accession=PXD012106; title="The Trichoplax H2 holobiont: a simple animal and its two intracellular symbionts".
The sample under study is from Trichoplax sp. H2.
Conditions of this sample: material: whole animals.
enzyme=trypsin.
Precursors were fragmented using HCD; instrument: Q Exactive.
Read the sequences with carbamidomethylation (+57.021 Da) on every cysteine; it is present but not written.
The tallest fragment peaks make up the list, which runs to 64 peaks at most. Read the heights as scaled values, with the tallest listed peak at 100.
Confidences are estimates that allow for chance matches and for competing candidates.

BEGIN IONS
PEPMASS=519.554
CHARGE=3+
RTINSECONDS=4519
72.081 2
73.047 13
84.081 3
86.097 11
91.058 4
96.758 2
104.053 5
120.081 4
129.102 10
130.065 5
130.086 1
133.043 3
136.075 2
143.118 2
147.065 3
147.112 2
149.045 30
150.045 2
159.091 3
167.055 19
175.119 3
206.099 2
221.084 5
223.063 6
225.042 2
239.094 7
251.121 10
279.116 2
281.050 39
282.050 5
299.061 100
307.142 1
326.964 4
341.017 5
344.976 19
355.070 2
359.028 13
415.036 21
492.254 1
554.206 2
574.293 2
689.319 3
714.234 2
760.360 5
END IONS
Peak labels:
- 84.081: imm(K-NH3)
- 86.097: imm(L/I)
- 129.102: y1-H2O
- 130.086: y1-NH3
- 133.043: imm(C(cam))
- 147.112: y1
- 159.091: imm(W)
- 307.142: y2
- 554.206: y4
- 714.234: y5
Potential peptides: {"IKGPCWTCSCCK": 0.90}
Intensity explained: 10%; Cleavages seen: 4 of 11; Protein: Phospholipid scramblase (TRIADDRAFT_24229, B3RTR3); Protein positions: 166-177